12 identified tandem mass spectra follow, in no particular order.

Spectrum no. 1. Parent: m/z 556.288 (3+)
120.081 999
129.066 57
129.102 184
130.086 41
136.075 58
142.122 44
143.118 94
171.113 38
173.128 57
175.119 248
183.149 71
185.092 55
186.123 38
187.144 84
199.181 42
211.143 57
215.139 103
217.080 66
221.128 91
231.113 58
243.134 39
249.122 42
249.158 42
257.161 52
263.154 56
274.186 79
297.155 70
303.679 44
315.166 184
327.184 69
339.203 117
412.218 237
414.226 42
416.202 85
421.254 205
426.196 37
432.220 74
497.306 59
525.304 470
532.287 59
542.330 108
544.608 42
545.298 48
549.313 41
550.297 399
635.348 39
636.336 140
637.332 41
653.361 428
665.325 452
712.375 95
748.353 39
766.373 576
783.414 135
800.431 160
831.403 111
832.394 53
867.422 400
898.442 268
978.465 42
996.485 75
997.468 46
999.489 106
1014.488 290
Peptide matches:
1. KGEPLQFTTDEFVR (99%)
Modifications: none
Peaks accounted for:
120.081	F immonium
175.119	y1
183.149	int(PL-CO)
186.123	b2
211.143	int(PL)
217.080	int(TD)
221.128	int(FT-CO)
231.113	int(FT-H2O)
249.122	int(FT)
257.161	y2-NH3
263.154	b5²⁺
274.186	y2
297.155	b3-H2O
315.166	b3
327.184	b6²⁺
339.203	int(PLQ)
412.218	b4
421.254	y3
497.306	a5
525.304	b5
532.287	y4-H2O
550.297	y4
635.348	b6-H2O
636.336	b6-NH3
653.361	b6
665.325	y5
766.373	y6
800.431	b7
867.422	y7
996.485	y8-H2O
997.468	y8-NH3
1014.488	y8

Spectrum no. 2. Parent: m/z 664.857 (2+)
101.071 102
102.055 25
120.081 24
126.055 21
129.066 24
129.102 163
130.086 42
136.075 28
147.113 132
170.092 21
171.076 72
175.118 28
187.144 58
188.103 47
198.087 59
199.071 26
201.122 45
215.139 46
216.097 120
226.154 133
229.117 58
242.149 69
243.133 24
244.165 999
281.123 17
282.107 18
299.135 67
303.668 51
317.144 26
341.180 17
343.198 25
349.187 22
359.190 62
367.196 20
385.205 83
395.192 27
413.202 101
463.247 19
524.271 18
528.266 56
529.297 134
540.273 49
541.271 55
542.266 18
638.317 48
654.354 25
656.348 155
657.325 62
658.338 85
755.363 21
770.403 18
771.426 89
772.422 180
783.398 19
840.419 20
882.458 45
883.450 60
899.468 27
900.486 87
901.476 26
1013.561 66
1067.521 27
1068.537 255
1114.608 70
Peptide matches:
1. QSTIQLEGLDPK (99%)
Modifications: none; From protein: DUF3717 domain-containing protein (WL73_06605, A0A119M4Z7)
Peaks accounted for:
101.071	a1
102.055	E immonium
129.102	y1-H2O
130.086	y1-NH3
147.113	y1
187.144	int(TI-CO)
188.103	a2
198.087	b2-H2O
199.071	b2-NH3
201.122	int(LD-CO)
215.139	int(TI)
216.097	b2
226.154	y2-H2O
229.117	int(LD)
242.149	int(IQ)
243.133	int(LE)
244.165	y2
299.135	b3-H2O
317.144	b3
341.180	y3-H2O
343.198	int(TIQ)
359.190	y3
413.202	b4-NH3
529.297	y5
540.273	b5-H2O
656.348	precursor-NH3²⁺
658.338	y6
771.426	y7
882.458	y8-NH3

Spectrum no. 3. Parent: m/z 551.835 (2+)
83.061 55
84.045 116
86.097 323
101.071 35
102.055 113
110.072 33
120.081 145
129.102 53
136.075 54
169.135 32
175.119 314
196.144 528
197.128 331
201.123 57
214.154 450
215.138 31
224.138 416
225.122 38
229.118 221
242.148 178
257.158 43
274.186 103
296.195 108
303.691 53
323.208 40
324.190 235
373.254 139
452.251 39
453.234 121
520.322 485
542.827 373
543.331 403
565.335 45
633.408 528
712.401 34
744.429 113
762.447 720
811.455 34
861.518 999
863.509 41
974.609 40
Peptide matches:
1. QLVELFVVR (99%)
Modifications: none
Peaks accounted for:
84.045	E-H2O immonium
86.097	L/I immonium
101.071	a1
102.055	E immonium
120.081	F immonium
175.119	y1
201.123	int(VE-CO)
214.154	a2
224.138	b2-H2O
225.122	b2-NH3
229.118	int(VE)
242.148	b2
257.158	y2-NH3
274.186	y2
323.208	b3-H2O
324.190	b3-NH3
373.254	y3
452.251	b4-H2O
453.234	b4-NH3
520.322	y4
542.827	precursor-H2O²⁺
543.331	precursor-H2O²⁺ iso1
565.335	b5-H2O
633.408	y5
712.401	b6-H2O
744.429	y6-H2O
762.447	y6
861.518	y7
974.609	y8

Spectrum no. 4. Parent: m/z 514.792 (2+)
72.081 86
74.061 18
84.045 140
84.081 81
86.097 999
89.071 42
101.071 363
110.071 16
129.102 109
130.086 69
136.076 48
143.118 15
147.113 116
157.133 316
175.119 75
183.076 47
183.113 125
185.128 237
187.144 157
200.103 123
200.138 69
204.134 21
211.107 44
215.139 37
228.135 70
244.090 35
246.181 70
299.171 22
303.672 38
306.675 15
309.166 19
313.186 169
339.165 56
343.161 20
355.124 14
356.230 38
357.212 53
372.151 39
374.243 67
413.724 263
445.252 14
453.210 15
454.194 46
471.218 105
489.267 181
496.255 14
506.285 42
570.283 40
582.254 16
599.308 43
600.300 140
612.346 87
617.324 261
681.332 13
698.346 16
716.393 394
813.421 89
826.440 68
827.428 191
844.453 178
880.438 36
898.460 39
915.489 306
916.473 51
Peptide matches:
1. IAQVQDQVK (99%)
Modifications: none
Peaks accounted for:
72.081	V immonium
84.045	Q-NH3 immonium
84.081	K-NH3 immonium
86.097	L/I immonium
101.071	Q immonium
129.102	y1-H2O
130.086	y1-NH3
147.113	y1
157.133	a2
185.128	b2
200.103	int(AQ)
200.138	int(QV-CO)
228.135	int(QV)
244.090	int(QD)
246.181	y2
299.171	int(AQV)
309.166	y5²⁺
313.186	b3
343.161	int(VQD)
356.230	y3-H2O
357.212	y3-NH3
372.151	int(QDQ)
374.243	y3
413.724	y7-H2O²⁺
471.218	int(QVQD)
489.267	y4
599.308	y5-H2O
600.300	y5-NH3
617.324	y5
716.393	y6
826.440	y7-H2O
827.428	y7-NH3
844.453	y7
898.460	y8-NH3
915.489	y8

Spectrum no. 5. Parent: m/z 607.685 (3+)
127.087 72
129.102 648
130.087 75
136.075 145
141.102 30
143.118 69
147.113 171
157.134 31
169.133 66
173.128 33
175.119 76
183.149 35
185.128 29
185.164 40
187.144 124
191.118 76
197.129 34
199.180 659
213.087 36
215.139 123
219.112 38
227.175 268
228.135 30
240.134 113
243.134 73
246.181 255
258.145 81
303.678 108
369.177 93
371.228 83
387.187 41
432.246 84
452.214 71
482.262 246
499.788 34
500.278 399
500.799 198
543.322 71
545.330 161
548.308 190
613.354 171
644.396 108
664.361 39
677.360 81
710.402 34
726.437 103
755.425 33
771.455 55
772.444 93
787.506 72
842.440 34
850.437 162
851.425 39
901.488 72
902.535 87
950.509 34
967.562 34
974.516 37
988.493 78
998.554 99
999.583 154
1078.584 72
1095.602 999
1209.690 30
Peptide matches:
1. ILEEKIPPEQVIADVK (99%)
Modifications: none
Peaks accounted for:
129.102	y1-H2O
130.087	y1-NH3
147.113	y1
157.134	int(IA-CO)
185.128	int(IA)
199.180	a2
215.139	int(LE-CO)
227.175	b2
228.135	int(QV)
240.134	int(EK-H2O)
243.134	int(LE)
246.181	y2
258.145	int(EK)
369.177	int(EEK-H2O)
371.228	int(EKI)
387.187	int(EEK)
432.246	y4
452.214	int(PPEQ)
545.330	y5
548.308	y10²⁺
613.354	b5
644.396	y6
664.361	int(PPEQVI)
726.437	b6
755.425	y7-NH3
901.488	y8
902.535	b8-H2O
998.554	y9
1078.584	y10-NH3
1095.602	y10

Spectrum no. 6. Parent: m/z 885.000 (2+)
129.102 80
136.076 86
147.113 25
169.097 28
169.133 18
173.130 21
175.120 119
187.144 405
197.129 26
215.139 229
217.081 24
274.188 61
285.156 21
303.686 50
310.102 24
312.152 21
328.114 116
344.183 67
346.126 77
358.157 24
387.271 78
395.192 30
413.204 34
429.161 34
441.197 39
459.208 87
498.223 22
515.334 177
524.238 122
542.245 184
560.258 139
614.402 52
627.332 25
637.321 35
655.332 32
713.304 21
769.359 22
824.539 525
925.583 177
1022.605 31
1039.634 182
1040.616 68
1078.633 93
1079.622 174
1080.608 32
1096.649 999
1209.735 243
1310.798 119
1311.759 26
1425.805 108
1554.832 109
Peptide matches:
1. TIEDTIGNTPLVQLVR (99%)
Modifications: none
Peaks accounted for:
175.120	y1
187.144	a2
197.129	b2-H2O
215.139	b2
217.081	int(DT)
274.188	y2
285.156	int(IGN)
328.114	int(EDT-H2O)
344.183	b3
346.126	int(EDT)
387.271	y3
441.197	b4-H2O
459.208	b4
515.334	y4
542.245	b5-H2O
560.258	b5
614.402	y5
655.332	b6-H2O
824.539	y7
925.583	y8
1022.605	y9-NH3
1039.634	y9
1078.633	y10-H2O
1079.622	y10-NH3
1096.649	y10
1209.735	y11
1310.798	y12
1425.805	y13
1554.832	y14

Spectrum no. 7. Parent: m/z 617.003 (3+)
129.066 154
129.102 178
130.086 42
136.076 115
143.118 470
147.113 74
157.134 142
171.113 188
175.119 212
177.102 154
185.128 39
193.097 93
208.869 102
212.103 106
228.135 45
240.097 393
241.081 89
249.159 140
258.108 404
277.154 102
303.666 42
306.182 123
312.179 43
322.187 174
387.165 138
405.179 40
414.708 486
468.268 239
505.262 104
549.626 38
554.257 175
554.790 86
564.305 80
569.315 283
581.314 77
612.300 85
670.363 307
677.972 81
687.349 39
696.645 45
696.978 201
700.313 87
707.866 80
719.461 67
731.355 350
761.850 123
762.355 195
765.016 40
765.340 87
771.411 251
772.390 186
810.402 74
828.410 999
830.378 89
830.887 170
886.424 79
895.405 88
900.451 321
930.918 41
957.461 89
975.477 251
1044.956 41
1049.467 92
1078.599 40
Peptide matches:
1. LAHIKGVTEETTTGVHR (99%)
Modifications: none
Peaks accounted for:
157.134	a2
175.119	y1
185.128	b2
312.179	y2
322.187	b3
468.268	y4
569.315	y5
581.314	b11-H2O²⁺
670.363	y6
707.866	y13²⁺
719.461	b7
771.411	y7
900.451	y8
1078.599	b10

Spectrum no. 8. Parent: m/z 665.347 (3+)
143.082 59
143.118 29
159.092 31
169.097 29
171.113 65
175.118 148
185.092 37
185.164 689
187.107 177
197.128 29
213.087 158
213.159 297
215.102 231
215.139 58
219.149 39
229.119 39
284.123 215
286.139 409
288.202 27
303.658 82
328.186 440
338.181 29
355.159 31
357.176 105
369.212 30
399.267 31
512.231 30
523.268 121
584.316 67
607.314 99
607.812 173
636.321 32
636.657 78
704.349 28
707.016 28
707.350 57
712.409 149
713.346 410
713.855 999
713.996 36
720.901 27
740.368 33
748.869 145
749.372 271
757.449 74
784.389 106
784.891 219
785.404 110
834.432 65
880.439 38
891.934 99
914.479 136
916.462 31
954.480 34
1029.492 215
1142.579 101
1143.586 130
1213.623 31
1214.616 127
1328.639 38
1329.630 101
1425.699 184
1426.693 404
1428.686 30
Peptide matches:
1. VLDVAAPDALDSDKFVYR (99%)
Modifications: none
Peaks accounted for:
175.118	y1
185.164	a2
213.159	b2
284.123	int(APD)
286.139	int(DVA)
328.186	b3
338.181	y2
355.159	int(AAPD)
357.176	int(DVAA)
512.231	int(PDALD)
584.316	y4
607.314	y10²⁺
704.349	y12-H2O²⁺
712.409	y5
713.346	y12²⁺
748.869	y13²⁺
784.389	y14²⁺
834.432	b9-H2O
914.479	y7
1029.492	y8
1142.579	y9
1143.586	y9 iso1
1213.623	y10
1328.639	y11
1425.699	y12

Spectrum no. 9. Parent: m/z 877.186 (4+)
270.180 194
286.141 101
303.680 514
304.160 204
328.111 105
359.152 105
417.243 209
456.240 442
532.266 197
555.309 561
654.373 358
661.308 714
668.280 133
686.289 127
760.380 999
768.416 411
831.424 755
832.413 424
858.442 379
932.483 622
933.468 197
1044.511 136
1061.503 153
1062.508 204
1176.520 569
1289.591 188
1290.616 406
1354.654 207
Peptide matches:
1. VAVADVVNPETQETLYESGTLLDETAVEDIER (90%)
Modifications: none; From protein: DNA-directed RNA polymerase subunit beta' (rpoC, A0A1B4LE25)
Peaks accounted for:
270.180	b3
304.160	y2
359.152	int(ETQ)
417.243	y3
456.240	b5
532.266	y4
555.309	b6
654.373	b7
661.308	y5
686.289	int(PETQET)
760.380	y6
768.416	b8
831.424	y7
1061.503	y9
1176.520	y10
1289.591	y11

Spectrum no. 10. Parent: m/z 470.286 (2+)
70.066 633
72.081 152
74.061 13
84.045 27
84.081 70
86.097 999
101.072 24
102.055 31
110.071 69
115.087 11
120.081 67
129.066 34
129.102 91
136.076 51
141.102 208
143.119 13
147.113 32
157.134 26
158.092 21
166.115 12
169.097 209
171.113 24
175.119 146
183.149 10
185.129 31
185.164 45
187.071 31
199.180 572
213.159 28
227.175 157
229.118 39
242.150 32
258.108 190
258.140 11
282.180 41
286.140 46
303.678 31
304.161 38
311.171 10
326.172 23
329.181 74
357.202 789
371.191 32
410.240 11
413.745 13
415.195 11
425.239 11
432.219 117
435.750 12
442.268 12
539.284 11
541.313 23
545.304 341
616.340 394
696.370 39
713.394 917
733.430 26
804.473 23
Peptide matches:
1. ILPALQER (99%)
Modifications: none
Peaks accounted for:
70.066	P immonium
84.045	E-H2O immonium
86.097	L/I immonium
101.072	Q immonium
102.055	E immonium
141.102	int(PA-CO)
157.134	int(AL-CO)
158.092	y1-NH3
169.097	int(PA)
175.119	y1
185.129	int(AL)
199.180	a2
227.175	b2
242.150	int(LQ)
258.108	int(QE)
282.180	int(LPA)
304.161	y2
357.202	y6²⁺
371.191	int(LQE)
410.240	int(PALQ)
413.745	y7²⁺
415.195	y3-NH3
432.219	y3
539.284	int(PALQE)
545.304	y4
616.340	y5
696.370	y6-NH3
713.394	y6

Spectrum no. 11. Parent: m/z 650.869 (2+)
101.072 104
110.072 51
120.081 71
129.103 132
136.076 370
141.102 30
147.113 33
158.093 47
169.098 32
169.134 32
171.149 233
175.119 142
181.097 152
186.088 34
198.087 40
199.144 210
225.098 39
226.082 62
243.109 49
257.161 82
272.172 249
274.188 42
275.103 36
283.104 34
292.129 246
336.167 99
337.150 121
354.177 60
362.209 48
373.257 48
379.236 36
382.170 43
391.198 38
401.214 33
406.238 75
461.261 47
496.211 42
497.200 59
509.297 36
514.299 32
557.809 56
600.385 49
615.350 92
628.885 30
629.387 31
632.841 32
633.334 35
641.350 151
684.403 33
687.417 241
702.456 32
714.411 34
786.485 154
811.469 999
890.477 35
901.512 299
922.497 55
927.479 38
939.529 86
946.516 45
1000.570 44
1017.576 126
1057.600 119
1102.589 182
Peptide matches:
1. VVYQPVTIEPR (99%)
Modifications: none
Peaks accounted for:
101.072	Q immonium
136.076	Y immonium
158.093	y1-NH3
171.149	a2
175.119	y1
199.144	b2
272.172	y2
292.129	int(YQ)
362.209	b3
391.198	int(VYQ)
401.214	y3
406.238	y7²⁺
461.261	y8-H2O²⁺
514.299	y4
615.350	y5
714.411	y6
811.469	y7
922.497	y8-NH3
939.529	y8
1102.589	y9

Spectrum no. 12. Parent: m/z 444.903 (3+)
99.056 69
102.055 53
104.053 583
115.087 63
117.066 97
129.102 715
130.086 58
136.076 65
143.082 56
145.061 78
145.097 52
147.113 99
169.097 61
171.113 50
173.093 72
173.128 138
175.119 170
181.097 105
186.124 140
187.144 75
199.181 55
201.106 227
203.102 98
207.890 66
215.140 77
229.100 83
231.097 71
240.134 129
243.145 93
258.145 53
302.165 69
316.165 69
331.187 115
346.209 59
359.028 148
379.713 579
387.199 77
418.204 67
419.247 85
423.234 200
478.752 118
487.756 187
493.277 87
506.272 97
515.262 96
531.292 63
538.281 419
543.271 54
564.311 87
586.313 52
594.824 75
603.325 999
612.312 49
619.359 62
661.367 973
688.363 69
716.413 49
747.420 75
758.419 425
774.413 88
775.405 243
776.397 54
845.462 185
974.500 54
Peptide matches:
1. GSLTEGGKPSPFR (99%)
Modifications: none
Peaks accounted for:
102.055	E immonium
117.066	a2
145.061	b2
175.119	y1
240.134	b3-H2O
243.145	int(GGK)
258.145	b3
302.165	y5²⁺
423.234	y8²⁺
478.752	y9-H2O²⁺
487.756	y9²⁺
506.272	y4
538.281	y10²⁺
586.313	y11-NH3²⁺
594.824	y11²⁺
603.325	y5
845.462	y8
974.500	y9

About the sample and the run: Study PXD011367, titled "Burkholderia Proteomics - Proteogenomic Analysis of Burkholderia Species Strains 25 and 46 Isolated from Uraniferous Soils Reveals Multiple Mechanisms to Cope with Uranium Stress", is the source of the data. The sample material stems from Burkholderia sp. H5.7(2011). Two Burkholderia strains isolated from uranium-contaminated soil were grown in microcosms with or without uranyl nitrate to study how they cope with uranium stress. Cell proteomes from treated and untreated cultures at day 1, the time of maximum uranium depletion, were compared by label-free shotgun proteomics alongside genome sequencing. Digestion protease: trypsin. Recorded on Q Exactive.